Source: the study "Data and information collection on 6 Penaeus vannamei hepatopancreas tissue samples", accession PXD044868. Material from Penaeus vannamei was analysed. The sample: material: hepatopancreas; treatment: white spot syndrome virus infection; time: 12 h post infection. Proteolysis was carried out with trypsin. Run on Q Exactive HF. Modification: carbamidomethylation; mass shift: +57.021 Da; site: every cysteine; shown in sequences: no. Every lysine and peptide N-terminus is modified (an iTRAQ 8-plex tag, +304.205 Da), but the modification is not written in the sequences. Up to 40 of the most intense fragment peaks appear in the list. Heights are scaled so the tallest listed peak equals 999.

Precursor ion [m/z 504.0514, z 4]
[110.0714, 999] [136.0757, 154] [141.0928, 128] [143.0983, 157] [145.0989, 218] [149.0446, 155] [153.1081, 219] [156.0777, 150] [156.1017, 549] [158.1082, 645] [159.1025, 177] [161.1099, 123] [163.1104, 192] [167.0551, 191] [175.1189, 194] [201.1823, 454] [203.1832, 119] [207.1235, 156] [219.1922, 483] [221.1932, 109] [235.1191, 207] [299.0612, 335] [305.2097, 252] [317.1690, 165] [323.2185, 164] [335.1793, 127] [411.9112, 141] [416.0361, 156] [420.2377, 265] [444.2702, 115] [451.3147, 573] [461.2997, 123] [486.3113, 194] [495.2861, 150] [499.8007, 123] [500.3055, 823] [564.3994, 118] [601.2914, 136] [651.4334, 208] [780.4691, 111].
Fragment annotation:
110.0714,imm H
305.2097,intact tag
411.9112,b5^3
420.2377,b1
451.3147,y1
499.8007,parent-NH3^4
500.3055,b3^2
564.3994,y2
651.4334,y3
780.4691,y4
Putative peptide: DFKPHESLK (secure, 99%)
Modifications: only the fixed ones | Chemical formula: C71[13C]21H149N22[15N]3O24 | Precursor mass error: -2.9 ppm | Intensity explained: 36% | Cleavages seen: 6 of 8 | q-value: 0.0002 | Protein match: Valine--tRNA ligase (C7M84_003401, A0A423TN50) | Residues: 753-761 | Organism: Penaeus vannamei | Observed mass: 2012.176 Da